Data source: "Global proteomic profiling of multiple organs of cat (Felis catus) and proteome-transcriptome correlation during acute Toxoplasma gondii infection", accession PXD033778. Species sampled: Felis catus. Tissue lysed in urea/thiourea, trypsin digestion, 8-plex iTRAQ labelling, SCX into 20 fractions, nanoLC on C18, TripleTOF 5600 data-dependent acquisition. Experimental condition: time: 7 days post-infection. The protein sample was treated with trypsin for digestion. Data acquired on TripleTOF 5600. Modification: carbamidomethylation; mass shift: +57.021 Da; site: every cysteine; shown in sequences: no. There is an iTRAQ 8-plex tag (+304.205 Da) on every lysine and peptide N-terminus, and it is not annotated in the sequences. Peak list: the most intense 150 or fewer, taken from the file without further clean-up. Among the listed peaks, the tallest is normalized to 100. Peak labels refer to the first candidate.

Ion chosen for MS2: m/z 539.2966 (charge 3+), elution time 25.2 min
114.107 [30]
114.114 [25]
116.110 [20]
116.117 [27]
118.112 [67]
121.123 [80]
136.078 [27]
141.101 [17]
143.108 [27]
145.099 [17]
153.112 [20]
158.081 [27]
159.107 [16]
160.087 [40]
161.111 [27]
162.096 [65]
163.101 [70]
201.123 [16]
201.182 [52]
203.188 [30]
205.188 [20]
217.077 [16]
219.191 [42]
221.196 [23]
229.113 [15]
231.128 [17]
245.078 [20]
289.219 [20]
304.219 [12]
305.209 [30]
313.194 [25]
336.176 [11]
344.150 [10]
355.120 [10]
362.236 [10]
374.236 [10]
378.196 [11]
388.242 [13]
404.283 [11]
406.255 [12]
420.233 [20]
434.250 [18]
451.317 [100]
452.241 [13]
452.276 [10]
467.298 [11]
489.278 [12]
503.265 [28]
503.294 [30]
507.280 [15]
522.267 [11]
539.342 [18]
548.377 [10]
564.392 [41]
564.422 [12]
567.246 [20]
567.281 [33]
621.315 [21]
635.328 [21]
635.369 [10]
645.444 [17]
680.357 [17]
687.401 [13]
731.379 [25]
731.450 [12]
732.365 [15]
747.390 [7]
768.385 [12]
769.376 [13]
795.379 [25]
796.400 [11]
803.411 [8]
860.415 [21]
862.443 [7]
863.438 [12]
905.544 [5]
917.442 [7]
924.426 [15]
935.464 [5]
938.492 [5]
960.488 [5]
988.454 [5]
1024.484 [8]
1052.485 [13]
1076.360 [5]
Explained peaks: 451.317 -> y1 +K; 564.392 -> y2 +L; 452.241 -> b1 +M(+15.99); 567.281 -> b2 +D; 680.357 -> b3 +L; 795.379 -> b4 +D; 924.426 -> b5 +E; 1052.485 -> b6 +Q; 1024.484 -> a6; 305.209 -> intact tag; 114.107 -> reporter ion; 114.114 -> reporter ion; 116.110 -> reporter ion; 116.117 -> reporter ion; 118.112 -> reporter ion; 121.123 -> reporter ion
Putative peptide: M(+15.99)DLDEQLK
Confidence: secure
Not ruled out: nothing close
Mods: oxidation on M1 | Molecular formula: C55[13C]14H118N16[15N]2O23S | Precursor error: -4.2 ppm | Matched intensity: 31% | Cleavages seen: 7 of 7 | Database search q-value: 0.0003 | From protein: Transcription elongation factor SPT5 (SUPT5H, A0ABI7X3F3) | Species: Felis catus | Precursor neutral mass: 1614.868 Da | Stretches of unproven order: none